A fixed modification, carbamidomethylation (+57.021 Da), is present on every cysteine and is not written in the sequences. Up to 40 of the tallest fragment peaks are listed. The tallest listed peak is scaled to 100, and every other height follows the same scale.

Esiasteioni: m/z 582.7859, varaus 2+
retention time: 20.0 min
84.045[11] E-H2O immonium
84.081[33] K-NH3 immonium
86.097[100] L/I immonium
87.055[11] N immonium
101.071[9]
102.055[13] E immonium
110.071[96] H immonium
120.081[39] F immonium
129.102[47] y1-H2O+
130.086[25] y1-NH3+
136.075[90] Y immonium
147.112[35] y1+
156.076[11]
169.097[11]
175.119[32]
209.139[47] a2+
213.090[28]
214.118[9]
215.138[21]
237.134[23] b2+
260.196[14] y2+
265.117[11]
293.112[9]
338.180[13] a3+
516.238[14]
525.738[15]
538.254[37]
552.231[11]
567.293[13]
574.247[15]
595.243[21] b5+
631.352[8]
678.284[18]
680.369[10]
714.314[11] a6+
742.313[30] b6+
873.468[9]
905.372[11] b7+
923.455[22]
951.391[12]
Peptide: HVEDNFYIK
Confidence: 99%
Mods: none
Precursor error: -3.3 ppm
Explained intensity: 67%
Protein match: Uncharacterized protein (PF3D7_0704300, A0A143ZVW7)
Residues: 1231-1239
Organism: Plasmodium falciparum

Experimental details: Taxonomy: Plasmodium falciparum 3D7. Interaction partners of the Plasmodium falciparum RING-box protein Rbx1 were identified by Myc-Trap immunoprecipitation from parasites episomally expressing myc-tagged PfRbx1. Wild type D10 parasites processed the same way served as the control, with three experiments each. Sample conditions: genotype: episomal PfRbx1-myc expression; treatment: Myc-Trap immunoprecipitation; extract: anti-Myc immunoprecipitate eluate. Peptides were produced with trypsin as the protease. Note that the data were acquired on Q Exactive HF with HCD fragmentation.